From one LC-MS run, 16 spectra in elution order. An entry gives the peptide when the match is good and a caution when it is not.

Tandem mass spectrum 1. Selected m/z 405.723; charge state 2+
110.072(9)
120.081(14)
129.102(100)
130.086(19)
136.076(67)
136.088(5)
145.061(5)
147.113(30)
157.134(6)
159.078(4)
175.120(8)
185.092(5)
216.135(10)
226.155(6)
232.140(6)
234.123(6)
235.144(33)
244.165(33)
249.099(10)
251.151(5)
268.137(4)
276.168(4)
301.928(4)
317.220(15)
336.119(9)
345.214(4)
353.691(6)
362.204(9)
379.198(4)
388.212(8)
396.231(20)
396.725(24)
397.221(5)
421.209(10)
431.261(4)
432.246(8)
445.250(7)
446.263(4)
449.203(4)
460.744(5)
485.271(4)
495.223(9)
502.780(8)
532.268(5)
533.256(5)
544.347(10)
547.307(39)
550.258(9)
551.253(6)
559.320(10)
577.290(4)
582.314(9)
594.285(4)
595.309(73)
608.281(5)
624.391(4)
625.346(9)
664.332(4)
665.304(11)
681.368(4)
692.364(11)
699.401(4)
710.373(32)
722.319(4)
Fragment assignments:
147.113: y1 +K
317.220: y3 +GI
432.246: y4 +D
595.309: y5 +Y
362.204: y6++ +K
216.135: b2 +SK
379.198: b3 +Y
551.253: b5 +DG
664.332: b6 +I
129.102: y1-H2O
130.086: y1-NH3
353.691: y6-NH3++
336.119: YDG internal
449.203: YDGI internal
136.076: Imm-Y
Best hit: SKYDGIK
Chance of being right: 99%
Monoisotopic mass: 809.4283 Da
Matched intensity: 44%
Bond coverage: 6 of 6
Species: Cellulophaga lytica
Neutral mass: 809.431 Da
Residues the ladder does not order: none
Apparently also in the isolation window: VYTTTPK/2 at m/z 405.22, with y2 244.165, y3 345.214, y4 446.263, y5 547.307, y6 710.373

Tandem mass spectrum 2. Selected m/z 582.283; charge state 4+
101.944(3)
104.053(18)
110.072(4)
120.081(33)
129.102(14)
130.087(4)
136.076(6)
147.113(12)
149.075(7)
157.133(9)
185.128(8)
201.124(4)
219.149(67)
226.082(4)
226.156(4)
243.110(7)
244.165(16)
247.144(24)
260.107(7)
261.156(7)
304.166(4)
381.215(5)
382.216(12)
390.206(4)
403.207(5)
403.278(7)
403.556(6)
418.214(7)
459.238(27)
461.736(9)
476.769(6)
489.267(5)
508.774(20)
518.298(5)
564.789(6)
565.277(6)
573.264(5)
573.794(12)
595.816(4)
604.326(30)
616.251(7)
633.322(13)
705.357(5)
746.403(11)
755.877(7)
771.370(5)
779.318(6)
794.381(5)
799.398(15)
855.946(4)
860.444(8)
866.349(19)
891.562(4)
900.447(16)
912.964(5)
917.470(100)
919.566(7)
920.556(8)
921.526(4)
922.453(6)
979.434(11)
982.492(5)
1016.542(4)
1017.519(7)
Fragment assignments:
147.113: y1 +K
261.156: y2 +N
489.267: y4 +VE
247.144: y6+++ +HI
982.492: y8 +NE
604.326: y10++ +PK
705.357: y12++ +SD
755.877: y13++ +T
799.398: y14++ +S
855.946: y15++ +L
912.964: y16++ +N
260.107: b2 +MQ
616.251: b5 +NQN
129.102: y1-H2O
130.087: y1-NH3
595.816: y10-NH3++
104.053: Imm-M
110.072: Imm-H
Best hit: MQNQNLSTSDPKNEHIVENK
Chance of being right: 99%
Monoisotopic mass: 2325.1019 Da
Matched intensity: 24%
Bond coverage: 12 of 19
Species: Cellulophaga lytica
Neutral mass: 2325.103 Da
Residues the ladder does not order: M1-Q2, N3-Q4, S9-D10, P11-K12, N13-E14, H15-I16, V17-E18
Apparently also in the isolation window: FVGNLDDKQK/2 at m/z 582.31, with b3 304.166, y4 518.298, y5 633.322, y6 746.403, y7 860.444, y8 917.470, y9 1016.542

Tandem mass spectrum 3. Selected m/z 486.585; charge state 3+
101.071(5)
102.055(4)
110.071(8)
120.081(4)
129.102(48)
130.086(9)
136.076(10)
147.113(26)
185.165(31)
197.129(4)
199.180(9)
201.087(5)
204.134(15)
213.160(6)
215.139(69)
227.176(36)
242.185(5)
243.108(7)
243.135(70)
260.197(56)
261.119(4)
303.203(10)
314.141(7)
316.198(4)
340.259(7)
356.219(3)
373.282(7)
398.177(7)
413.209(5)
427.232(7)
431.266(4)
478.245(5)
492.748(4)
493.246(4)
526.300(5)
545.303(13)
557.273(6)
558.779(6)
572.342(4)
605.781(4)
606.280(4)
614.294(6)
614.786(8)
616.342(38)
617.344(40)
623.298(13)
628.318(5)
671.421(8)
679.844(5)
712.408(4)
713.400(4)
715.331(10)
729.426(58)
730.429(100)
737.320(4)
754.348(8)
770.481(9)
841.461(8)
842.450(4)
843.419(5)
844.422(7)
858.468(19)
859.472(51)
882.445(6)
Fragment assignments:
261.119: y2 +QN
398.177: y3 +H
754.348: y6 +NIE
882.445: y7 +K
558.779: y9++ +AY
623.298: y10++ +E
679.844: y11++ +I
213.160: b2 +VI
243.108: y2-H2O
737.320: y6-NH3
614.294: y10-H2O++
614.786: y10-NH3++
185.165: a2
101.071: Imm-Q
102.055: Imm-E
110.071: Imm-H
136.076: Imm-Y
Best hit: VIEAYKNIEHQN
Chance of being right: 90%
Monoisotopic mass: 1456.7310 Da
Matched intensity: 14%
Bond coverage: 7 of 11
Species: Cellulophaga lytica
Neutral mass: 1456.733 Da
Residues the ladder does not order: A4-Y5, N7-E9, Q11-N12
Apparently also in the isolation window: IEIANQVGK/2 at m/z 486.28, with y1 147.113, y2 204.134, b2 243.135, y3 303.203, b3 356.219, y5 545.303, y6 616.342, y7 729.426, y8 858.468

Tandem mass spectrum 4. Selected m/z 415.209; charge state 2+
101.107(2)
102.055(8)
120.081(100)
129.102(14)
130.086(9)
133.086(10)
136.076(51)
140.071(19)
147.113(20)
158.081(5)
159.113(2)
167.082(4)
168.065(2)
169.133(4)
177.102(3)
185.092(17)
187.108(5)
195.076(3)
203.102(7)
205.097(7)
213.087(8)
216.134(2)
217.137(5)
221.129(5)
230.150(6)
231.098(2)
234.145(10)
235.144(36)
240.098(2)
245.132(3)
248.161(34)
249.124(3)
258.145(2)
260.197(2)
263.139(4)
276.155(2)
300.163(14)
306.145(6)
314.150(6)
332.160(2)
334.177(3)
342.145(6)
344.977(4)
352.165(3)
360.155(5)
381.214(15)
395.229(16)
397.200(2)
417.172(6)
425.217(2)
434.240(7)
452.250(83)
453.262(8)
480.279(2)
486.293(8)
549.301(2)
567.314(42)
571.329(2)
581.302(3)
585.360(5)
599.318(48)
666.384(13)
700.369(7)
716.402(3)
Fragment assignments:
147.113: y1 +K
248.161: y2 +T
395.229: y3 +F
452.250: y4 +G
599.318: y5 +F
300.163: y5++
700.369: y6 +T
231.098: b2 +ET
129.102: y1-H2O
130.086: y1-NH3
230.150: y2-H2O
434.240: y4-H2O
581.302: y5-H2O
213.087: b2-H2O
360.155: b3-H2O
102.055: a1
203.102: a2
177.102: FG-CO internal
205.097: FG internal
221.129: TF-CO internal
249.124: TF internal
306.145: TFG internal
352.165: FGF internal
101.107: Imm-K
120.081: Imm-F
Best hit: ETFGFTK
Chance of being right: 99%
Monoisotopic mass: 828.4018 Da
Matched intensity: 57%
Bond coverage: 6 of 6
Species: Cellulophaga lytica
Neutral mass: 828.403 Da
Residues the ladder does not order: none

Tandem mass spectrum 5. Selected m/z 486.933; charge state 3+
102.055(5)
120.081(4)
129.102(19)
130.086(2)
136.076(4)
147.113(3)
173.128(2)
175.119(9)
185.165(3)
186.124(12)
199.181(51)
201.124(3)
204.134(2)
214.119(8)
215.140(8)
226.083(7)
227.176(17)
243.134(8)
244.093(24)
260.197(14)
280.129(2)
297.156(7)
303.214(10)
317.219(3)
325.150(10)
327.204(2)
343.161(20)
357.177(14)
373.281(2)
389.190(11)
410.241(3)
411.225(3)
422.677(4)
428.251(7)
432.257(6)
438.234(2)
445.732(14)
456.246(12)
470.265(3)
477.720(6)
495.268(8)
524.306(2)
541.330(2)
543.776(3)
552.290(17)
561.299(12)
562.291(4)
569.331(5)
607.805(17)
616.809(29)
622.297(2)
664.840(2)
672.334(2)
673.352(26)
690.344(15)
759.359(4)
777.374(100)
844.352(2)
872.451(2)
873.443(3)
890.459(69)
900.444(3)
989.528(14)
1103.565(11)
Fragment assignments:
175.119: y1 +R
303.214: y2 +K
432.257: y3 +E
561.299: y4 +E
690.344: y5 +E
777.374: y6 +S
389.190: y6++
890.459: y7 +I
445.732: y7++
989.528: y8 +V
495.268: y8++
1103.565: y9 +N
552.290: y9++
616.809: y10++ +E
673.352: y11++ +L
227.176: b2 +IL
470.265: b4 +EN
569.331: b5 +V
672.334: y5-H2O
759.359: y6-H2O
872.451: y7-H2O
543.776: y9-NH3++
607.805: y10-H2O++
664.840: y11-NH3++
199.181: a2
173.128: IS-CO internal
186.124: NV-CO internal
201.124: IS internal
214.119: NV internal
215.140: LE-CO internal
226.083: EN-H2O internal
243.134: LE internal
244.093: EN internal
325.150: ENV-H2O internal
327.204: NVI internal
343.161: ENV internal
357.177: LEN internal
456.246: LENV internal
102.055: Imm-E
Best hit: ILENVISEEEKR
Chance of being right: 99%
Monoisotopic mass: 1457.7726 Da
Matched intensity: 85%
Bond coverage: 11 of 11
Species: Cellulophaga lytica
Neutral mass: 1457.777 Da
Residues the ladder does not order: none

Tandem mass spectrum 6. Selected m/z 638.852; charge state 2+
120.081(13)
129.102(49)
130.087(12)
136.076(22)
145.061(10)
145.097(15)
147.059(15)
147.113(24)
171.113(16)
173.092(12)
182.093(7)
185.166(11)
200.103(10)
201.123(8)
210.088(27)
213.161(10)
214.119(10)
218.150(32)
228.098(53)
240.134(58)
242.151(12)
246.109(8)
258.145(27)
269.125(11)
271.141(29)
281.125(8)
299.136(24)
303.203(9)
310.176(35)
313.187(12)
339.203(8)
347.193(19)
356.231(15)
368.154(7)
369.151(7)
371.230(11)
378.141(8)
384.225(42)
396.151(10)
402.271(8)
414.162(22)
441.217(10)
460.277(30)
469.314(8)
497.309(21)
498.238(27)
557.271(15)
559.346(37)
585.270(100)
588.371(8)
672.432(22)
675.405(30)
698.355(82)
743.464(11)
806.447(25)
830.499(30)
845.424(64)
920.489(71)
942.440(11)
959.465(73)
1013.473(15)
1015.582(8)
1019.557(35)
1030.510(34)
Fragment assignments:
147.113: y1 +K
303.203: y3 +GV
402.271: y4 +V
588.371: y6 +SV
675.405: y7 +S
806.447: y8 +M
920.489: y9 +N
1019.557: y10 +V
145.061: b2 +GS
258.145: b3 +I
129.102: y1-H2O
130.087: y1-NH3
240.134: b3-H2O
339.203: b4-H2O
585.270: b6-NH3
Best hit: GSIVNMSSVVGVK
Chance of being right: 99%
Monoisotopic mass: 1275.6857 Da
Matched intensity: 31%
Bond coverage: 9 of 12
Species: Cellulophaga lytica
Neutral mass: 1275.689 Da
Residues the ladder does not order: G1-S2, S8-V9, G11-V12
Apparently also in the isolation window: GSTANFISGMYK/2 at m/z 638.31, with b3 246.109, y2 310.176, y3 441.217, y4 498.238, y6 698.355, y7 845.424, y8 959.465, y9 1030.510

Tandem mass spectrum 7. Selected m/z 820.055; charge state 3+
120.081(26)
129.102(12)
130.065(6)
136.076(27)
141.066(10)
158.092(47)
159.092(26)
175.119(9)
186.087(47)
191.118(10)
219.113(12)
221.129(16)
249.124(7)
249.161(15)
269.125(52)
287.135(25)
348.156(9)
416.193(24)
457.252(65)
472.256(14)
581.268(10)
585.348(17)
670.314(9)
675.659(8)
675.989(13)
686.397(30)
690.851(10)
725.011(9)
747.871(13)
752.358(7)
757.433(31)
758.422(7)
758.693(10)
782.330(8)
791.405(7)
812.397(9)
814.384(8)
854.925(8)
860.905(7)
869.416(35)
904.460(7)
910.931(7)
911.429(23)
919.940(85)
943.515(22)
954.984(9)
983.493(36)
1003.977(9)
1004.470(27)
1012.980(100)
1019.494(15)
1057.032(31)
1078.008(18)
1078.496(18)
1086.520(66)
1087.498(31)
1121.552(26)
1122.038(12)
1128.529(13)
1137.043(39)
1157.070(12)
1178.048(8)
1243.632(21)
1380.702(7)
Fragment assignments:
175.119: y1 +R
457.252: y4 +PNA
585.348: y5 +K
686.397: y6 +T
757.433: y7 +A
943.515: y8 +W
472.256: y8++
1243.632: y10 +WN
1380.702: y11 +H
690.851: y11++
747.871: y12++ +N
812.397: y13++ +E
869.416: y14++ +N
919.940: y15++ +T
1012.980: y16++ +W
1086.520: y17++ +F
1137.043: y18++ +T
186.087: b2 +NA
287.135: b3 +T
860.905: y14-NH3++
910.931: y15-H2O++
911.429: y15-NH3++
1003.977: y16-H2O++
1004.470: y16-NH3++
1078.008: y17-NH3++
1128.529: y18-NH3++
269.125: b3-H2O
416.193: b4-H2O
158.092: a2
814.384: precursor-NH3+++
221.129: TF-CO internal
249.124: TF internal
120.081: Imm-F
159.092: Imm-W
Best hit: NATFWTNENHWNWATKPNAR
Chance of being right: 99%
Monoisotopic mass: 2457.1363 Da
Matched intensity: 70%
Bond coverage: 15 of 19
Species: Cellulophaga lytica
Neutral mass: 2457.143 Da
Residues the ladder does not order: N1-A2, W11-N12, P17-A19

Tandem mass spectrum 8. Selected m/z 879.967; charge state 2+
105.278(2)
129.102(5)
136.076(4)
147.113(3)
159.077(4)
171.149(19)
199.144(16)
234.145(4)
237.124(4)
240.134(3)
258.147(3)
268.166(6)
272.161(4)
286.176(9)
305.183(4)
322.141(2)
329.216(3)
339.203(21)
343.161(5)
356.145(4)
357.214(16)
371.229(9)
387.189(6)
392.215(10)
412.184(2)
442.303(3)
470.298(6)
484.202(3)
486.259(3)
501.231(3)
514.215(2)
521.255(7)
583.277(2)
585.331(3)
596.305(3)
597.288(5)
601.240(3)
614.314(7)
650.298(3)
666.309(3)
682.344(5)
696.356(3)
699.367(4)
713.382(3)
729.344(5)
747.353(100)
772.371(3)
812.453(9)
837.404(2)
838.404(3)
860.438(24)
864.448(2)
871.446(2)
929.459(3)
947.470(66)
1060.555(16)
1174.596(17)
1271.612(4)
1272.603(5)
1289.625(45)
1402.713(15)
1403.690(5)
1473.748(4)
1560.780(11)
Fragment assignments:
147.113: y1 +K
234.145: y2 +S
305.183: y3 +A
392.215: y4 +S
521.255: y5 +E
650.298: y6 +E
747.353: y7 +P
860.438: y8 +L
947.470: y9 +S
1060.555: y10 +L
1174.596: y11 +N
1289.625: y12 +D
1402.713: y13 +I
1473.748: y14 +A
1560.780: y15 +S
199.144: b2 +VV
286.176: b3 +S
357.214: b4 +A
470.298: b5 +I
585.331: b6 +D
699.367: b7 +N
812.453: b8 +L
129.102: y1-H2O
729.344: y7-H2O
929.459: y9-H2O
1271.612: y12-H2O
1272.603: y12-NH3
268.166: b3-H2O
339.203: b4-H2O
682.344: b7-NH3
171.149: a2
442.303: a5
871.446: precursor-NH3++
159.077: SA internal
240.134: VSA-H2O internal
258.147: VSA internal
272.161: SAI internal
343.161: IDN internal
356.145: PEE internal
371.229: VSAI internal
387.189: SAID internal
514.215: PEESA internal
Best hit: VVSAIDNLSLPEESASK
Chance of being right: 90%
Monoisotopic mass: 1757.9047 Da
Matched intensity: 88%
Bond coverage: 15 of 16
Species: Cellulophaga lytica
Neutral mass: 1757.919 Da
Residues the ladder does not order: none

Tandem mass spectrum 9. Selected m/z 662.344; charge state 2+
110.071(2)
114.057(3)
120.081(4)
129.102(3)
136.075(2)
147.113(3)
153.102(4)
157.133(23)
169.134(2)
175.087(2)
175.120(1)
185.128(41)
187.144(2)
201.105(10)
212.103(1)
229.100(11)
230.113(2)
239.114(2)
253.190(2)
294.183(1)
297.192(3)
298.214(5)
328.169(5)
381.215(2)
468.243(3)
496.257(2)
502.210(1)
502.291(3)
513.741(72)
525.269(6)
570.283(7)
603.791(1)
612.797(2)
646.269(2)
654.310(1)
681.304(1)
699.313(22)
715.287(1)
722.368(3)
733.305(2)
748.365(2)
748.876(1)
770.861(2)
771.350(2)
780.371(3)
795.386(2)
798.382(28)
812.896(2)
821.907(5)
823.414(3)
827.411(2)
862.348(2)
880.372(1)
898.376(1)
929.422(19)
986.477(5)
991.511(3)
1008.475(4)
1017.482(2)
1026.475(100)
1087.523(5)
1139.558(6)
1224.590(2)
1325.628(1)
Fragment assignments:
147.113: y1 +K
294.183: y2 +F
381.215: y3 +S
468.243: y4 +S
525.269: y5 +G
699.313: y6 +C[+71.0371]
798.382: y7 +V
929.422: y8 +M
1026.475: y9 +P
513.741: y9++
1139.558: y10 +I
570.283: y10++
185.128: b2 +AI
298.214: b3 +I
129.102: y1-H2O
681.304: y6-H2O
780.371: y7-H2O
157.133: a2
201.105: PM-CO internal
229.100: PM internal
328.169: PMV internal
646.269: PMVC[+71.0371]GS internal
120.081: Imm-F
Best hit: AIIPMVC[+71.0371]GSSFK
Chance of being right: 90%
Species: Cellulophaga lytica
Neutral mass: 1322.673 Da
Apparently also in the isolation window: AGTIFAVTHTYTGYPMVR/3 at m/z 662.34, with y1 175.120, b3 230.113, y6 722.368, y7 823.414, y8 986.477, y9 1087.523, y10 1224.590, y11 1325.628

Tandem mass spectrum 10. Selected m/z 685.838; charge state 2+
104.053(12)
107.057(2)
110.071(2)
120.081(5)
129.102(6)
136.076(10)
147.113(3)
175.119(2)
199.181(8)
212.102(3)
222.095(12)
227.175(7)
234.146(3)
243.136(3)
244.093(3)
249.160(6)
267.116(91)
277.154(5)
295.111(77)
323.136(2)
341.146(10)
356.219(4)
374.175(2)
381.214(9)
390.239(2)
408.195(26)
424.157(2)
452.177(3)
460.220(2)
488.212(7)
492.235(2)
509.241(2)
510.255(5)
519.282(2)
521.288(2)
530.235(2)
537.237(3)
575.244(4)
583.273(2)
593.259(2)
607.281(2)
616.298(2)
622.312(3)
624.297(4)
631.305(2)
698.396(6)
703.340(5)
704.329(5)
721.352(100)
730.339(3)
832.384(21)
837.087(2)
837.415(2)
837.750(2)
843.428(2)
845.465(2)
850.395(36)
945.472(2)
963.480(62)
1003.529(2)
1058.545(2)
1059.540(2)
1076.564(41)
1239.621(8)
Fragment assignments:
147.113: y1 +K
234.146: y2 +S
381.214: y3 +F
510.255: y4 +E
624.297: y5 +N
721.352: y6 +P
850.395: y7 +E
963.480: y8 +L
1076.564: y9 +I
1239.621: y10 +Y
295.111: b2 +MY
408.195: b3 +I
129.102: y1-H2O
703.340: y6-H2O
704.329: y6-NH3
832.384: y7-H2O
945.472: y8-H2O
1058.545: y9-H2O
1059.540: y9-NH3
267.116: a2
199.181: IL-CO internal
212.102: PN internal
227.175: IL internal
243.136: LE internal
244.093: NE internal
249.160: YI-CO internal
277.154: YI internal
323.136: EPN-H2O internal
341.146: EPN internal
356.219: ILE internal
390.239: YIL internal
488.212: PNEF internal
519.282: YILE internal
575.244: PNEFS internal
104.053: Imm-M
120.081: Imm-F
136.076: Imm-Y
Best hit: MYILEPNEFSK
Chance of being right: 99%
Monoisotopic mass: 1369.6588 Da
Matched intensity: 90%
Bond coverage: 10 of 10
Species: Cellulophaga lytica
Neutral mass: 1369.661 Da
Residues the ladder does not order: none

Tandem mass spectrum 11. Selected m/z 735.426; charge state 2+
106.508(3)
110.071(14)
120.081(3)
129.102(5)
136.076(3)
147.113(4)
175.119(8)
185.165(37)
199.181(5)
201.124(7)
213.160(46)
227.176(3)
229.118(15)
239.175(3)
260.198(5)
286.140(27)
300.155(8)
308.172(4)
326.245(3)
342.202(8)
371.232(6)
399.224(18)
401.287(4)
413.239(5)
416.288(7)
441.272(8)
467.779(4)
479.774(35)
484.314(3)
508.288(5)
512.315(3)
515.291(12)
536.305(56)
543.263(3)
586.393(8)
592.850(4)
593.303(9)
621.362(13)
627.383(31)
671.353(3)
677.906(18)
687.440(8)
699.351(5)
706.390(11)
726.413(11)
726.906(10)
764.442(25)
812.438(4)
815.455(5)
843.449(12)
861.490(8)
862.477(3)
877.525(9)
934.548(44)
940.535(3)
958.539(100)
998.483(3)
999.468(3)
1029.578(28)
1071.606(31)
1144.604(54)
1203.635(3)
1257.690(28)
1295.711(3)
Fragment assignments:
147.113: y1 +K
260.198: y2 +L
416.288: y4 +GV
586.393: y6 +GL
687.440: y7 +T
861.490: y8 +C[+71.0371]
958.539: y9 +P
479.774: y9++
1029.578: y10 +A
515.291: y10++
1144.604: y11 +D
1257.690: y12 +I
213.160: b2 +VL
326.245: b3 +I
441.272: b4 +D
129.102: y1-H2O
940.535: y9-H2O
185.165: a2
726.413: precursor-H2O++
726.906: precursor-NH3++
199.181: LI-CO internal
201.124: ID-CO internal
227.176: LI internal
229.118: ID internal
300.155: IDA internal
342.202: LID internal
413.239: LIDA internal
543.263: PC[+71.0371]TGL internal
Best hit: VLIDAPC[+71.0371]TGLGVLK
Chance of being right: 90%
Species: Cellulophaga lytica
Neutral mass: 1468.837 Da

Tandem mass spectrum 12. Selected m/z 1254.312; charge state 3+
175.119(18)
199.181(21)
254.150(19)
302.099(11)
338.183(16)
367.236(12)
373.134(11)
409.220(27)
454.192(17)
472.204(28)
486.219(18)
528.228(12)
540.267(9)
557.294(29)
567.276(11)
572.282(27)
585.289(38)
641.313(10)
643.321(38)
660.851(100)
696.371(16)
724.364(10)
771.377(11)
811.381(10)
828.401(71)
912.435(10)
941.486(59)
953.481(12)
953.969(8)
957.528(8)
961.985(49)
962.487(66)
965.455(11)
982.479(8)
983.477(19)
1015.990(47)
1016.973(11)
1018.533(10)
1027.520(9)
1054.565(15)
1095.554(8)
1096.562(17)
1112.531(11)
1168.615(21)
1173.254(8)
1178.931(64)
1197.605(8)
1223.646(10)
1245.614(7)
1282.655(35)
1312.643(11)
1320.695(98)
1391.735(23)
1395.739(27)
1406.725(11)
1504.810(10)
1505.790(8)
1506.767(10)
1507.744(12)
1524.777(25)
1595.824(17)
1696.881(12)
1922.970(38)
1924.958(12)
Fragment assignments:
1027.520: y8
1223.646: y10 +PV
1320.695: y11 +P
660.851: y11++
1391.735: y12 +A
696.371: y12++
1504.810: y13 +L
1178.931: y32+++
199.181: a2
254.150: PGV internal
367.236: IPGV internal
Best hit: LIPGVLNNETSALTDTFQDNLLAPPVYTRPAEYK
Chance of being right: 60%
Neutral mass: 3759.914 Da
Apparently also in the isolation window: VAEGDLPETAELNNILGQAYAYR/2 at m/z 1254.13, with y1 175.119, y2 338.183, y3 409.220, b5 472.204, y4 572.282, b6 585.289, y5 643.321, y6 771.377, b8 811.381, y7 828.401, b9 912.435, y8 941.486, y9 1054.565, y10 1168.615, y11 1282.655, y12 1395.739, y13 1524.777, y14 1595.824, y17 1922.970

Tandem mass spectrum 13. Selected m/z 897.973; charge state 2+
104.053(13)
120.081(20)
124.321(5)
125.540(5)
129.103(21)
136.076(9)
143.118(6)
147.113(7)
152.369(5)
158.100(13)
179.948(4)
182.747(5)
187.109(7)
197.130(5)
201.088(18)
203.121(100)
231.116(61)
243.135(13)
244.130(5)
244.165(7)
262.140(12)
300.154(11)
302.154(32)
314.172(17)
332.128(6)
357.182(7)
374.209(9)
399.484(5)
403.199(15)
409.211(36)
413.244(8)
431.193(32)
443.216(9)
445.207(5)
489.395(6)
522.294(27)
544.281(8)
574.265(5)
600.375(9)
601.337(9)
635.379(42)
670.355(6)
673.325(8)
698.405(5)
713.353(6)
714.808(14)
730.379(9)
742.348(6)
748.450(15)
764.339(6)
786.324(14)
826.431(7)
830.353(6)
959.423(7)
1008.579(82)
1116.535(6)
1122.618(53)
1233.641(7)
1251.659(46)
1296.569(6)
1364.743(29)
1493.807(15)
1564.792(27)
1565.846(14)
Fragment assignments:
147.113: y1 +K
262.140: y2 +D
409.211: y3 +F
522.294: y4 +L
635.379: y5 +L
1008.579: y8 +PYI
1122.618: y9 +N
1251.659: y10 +E
1364.743: y11 +L
231.116: b2 +MV
302.154: b3 +A
431.193: b4 +E
544.281: b5 +L
673.325: b6 +E
129.103: y1-H2O
244.130: y2-H2O
203.121: a2
403.199: a4
201.088: AE internal
243.135: EL internal
300.154: VAE internal
314.172: AEL internal
374.209: PYI internal
443.216: AELE internal
600.375: PYILL internal
104.053: Imm-M
120.081: Imm-F
136.076: Imm-Y
Best hit: MVAELENPYILLFDK
Chance of being right: 99%
Monoisotopic mass: 1793.9274 Da
Matched intensity: 72%
Bond coverage: 11 of 14
Species: Cellulophaga lytica
Neutral mass: 1793.931 Da
Residues the ladder does not order: M1-V2, P8-I10

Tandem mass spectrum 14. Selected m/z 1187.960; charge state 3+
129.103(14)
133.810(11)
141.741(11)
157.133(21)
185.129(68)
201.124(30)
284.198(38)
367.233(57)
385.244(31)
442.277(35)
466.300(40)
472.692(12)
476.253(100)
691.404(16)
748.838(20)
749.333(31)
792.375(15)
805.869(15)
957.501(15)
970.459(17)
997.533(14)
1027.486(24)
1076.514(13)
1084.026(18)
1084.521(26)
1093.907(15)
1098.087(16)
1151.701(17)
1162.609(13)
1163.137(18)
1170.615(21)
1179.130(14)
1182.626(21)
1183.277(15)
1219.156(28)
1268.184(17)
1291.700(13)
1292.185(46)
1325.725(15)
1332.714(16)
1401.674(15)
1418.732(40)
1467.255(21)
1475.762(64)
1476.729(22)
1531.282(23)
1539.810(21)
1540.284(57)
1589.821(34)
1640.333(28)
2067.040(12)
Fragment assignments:
476.253: y4
997.533: y17++
1268.184: y22++
1332.714: y23++ +E
185.129: b2 +AL
284.198: b3 +V
385.244: b4 +T
1027.486: b10
129.103: y1-H2O
1531.282: y27-NH3++
367.233: b4-H2O
466.300: b5-H2O
157.133: a2
Best hit: ALVTVENGNEVLESLWVEAQKGETKFTIPMTK
Chance of being right: 60%
Neutral mass: 3560.858 Da

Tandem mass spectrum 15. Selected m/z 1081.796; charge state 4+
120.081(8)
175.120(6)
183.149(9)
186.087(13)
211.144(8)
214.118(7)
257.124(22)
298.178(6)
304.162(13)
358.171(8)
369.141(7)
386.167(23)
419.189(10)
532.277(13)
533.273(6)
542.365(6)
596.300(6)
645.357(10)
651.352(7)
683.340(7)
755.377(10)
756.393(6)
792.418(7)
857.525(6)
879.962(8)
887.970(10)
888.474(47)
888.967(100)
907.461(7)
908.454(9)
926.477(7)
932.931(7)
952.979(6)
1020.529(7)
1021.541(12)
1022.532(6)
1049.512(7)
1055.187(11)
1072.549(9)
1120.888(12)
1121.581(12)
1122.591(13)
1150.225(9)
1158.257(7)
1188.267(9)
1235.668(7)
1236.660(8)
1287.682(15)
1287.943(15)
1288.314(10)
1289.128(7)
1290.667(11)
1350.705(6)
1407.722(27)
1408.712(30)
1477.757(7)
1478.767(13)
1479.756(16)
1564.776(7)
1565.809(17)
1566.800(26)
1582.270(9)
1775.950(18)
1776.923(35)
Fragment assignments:
175.120: y1 +R
651.352: y5
926.477: y8 +GFA
932.931: y16++
1150.225: y31+++
214.118: b2 +VN
908.454: y8-H2O
120.081: Imm-F
Best hit: VNSYGLEIAELSTHLQGQLVAVHPAYDVMFDGFAPEHLR
Chance of being right: 60%
Neutral mass: 4323.155 Da
Apparently also in the isolation window: ANAEPISAGDLTLDFILDER/2 at m/z 1080.55, with b2 186.087, b3 257.124, y2 304.162, b4 386.167, b6 596.300, y6 792.418, y8 1020.529, y9 1121.581, y14 1564.776

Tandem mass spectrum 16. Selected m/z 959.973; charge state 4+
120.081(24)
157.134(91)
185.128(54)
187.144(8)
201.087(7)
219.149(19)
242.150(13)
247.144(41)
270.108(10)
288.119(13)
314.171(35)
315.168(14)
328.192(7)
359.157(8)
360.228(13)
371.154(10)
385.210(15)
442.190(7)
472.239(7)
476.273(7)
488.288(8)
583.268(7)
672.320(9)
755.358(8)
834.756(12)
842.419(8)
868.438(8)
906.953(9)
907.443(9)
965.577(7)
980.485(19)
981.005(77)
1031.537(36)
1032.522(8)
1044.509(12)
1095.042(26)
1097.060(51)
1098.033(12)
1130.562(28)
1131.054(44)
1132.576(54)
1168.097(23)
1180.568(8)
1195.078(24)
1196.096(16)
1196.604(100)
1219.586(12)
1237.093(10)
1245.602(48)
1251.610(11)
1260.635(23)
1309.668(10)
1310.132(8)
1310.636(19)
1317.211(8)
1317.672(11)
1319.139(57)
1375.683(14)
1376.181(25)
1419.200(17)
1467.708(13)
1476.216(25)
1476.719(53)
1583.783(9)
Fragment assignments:
476.273: y4
965.577: y8
842.419: y15++
906.953: y16++ +E
980.485: y17++ +F
1044.509: y18++ +Q
1095.042: y19++ +T
1130.562: y20++ +A
1195.078: y21++ +E
1245.602: y22++ +T
1319.139: y23++ +F
1375.683: y24++ +L
1419.200: y25++ +S
1476.216: y26++ +N
185.128: b2 +AI
314.171: b3 +E
385.210: b4 +A
472.239: b5 +S
672.320: b7 +EA
1237.093: y22-NH3++
1310.132: y23-H2O++
1310.636: y23-NH3++
1467.708: y26-NH3++
583.268: b6-H2O
755.358: b8-H2O
868.438: b9-H2O
157.134: a2
201.087: EA internal
270.108: EAS-H2O internal
288.119: EAS internal
315.168: INS internal
359.157: ASEA internal
120.081: Imm-F
1131.054: y20++ isotope
1376.181: y24++ isotope
1476.719: y26++ isotope
Best hit: AIEASEATINSLFTEATQFESDAKDSDKTFLELSK
Chance of being right: 99%
Monoisotopic mass: 3835.8527 Da
Matched intensity: 56%
Bond coverage: 19 of 34
Species: Cellulophaga lytica
Neutral mass: 3835.863 Da
Residues the ladder does not order: A1-I2, E6-A7, T8-I9, S21-D27, K28-L31, E32-K35

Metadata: Organisms in this study: Cellulophaga lytica and Pseudosulfitobacter pseudonitzschiae. Sample conditions: material: cells from agar colonies; medium: RMAR agar (1.2% agar). Proteins were proteolysed with trypsin. The measurements used Orbitrap Exploris 480 as the mass spectrometer and HCD for fragmentation.